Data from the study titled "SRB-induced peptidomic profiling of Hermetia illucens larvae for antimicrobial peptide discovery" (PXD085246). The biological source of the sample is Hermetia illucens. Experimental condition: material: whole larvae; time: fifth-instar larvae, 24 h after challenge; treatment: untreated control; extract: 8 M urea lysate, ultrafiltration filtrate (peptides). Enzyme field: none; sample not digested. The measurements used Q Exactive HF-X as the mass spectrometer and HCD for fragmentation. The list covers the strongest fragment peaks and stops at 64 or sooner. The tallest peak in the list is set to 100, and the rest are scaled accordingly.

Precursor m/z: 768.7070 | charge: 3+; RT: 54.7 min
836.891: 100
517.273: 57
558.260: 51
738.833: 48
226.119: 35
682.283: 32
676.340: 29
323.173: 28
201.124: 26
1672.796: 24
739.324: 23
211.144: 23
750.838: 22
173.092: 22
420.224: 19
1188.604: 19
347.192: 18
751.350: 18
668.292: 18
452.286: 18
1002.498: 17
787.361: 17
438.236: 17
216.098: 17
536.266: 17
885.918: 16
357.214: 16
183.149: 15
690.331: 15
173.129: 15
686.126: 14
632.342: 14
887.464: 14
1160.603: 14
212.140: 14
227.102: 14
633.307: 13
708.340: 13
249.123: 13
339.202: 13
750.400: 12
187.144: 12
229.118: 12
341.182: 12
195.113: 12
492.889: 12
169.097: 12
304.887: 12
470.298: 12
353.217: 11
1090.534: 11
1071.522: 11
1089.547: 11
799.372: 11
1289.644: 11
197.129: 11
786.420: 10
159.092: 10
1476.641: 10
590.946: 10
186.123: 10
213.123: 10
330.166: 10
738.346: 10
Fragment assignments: y3 +PQP 341.18 | y4 +P 438.24 | y6 +PP 632.34 | y17^2 887.46 | b2 +TA 173.09 | b13^2 682.28 | b14 +L 1476.64 | b14^2 738.83 | b15^2 +P 787.36 | b16 +V 1672.80 | b16^2 836.89 | y2-H2O 226.12 | y2-NH3 227.10 | y3-H2O 323.17 | y4-H2O 420.22
Proposed peptide: TADENGFHPEGAHLPVPPPPQP (fairly high)
Chemical formula: C104H150N28O32
Backbone bonds with an ion: 8 of 21
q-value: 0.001
Organism: Hermetia illucens
Neutral mass: 2303.099 Da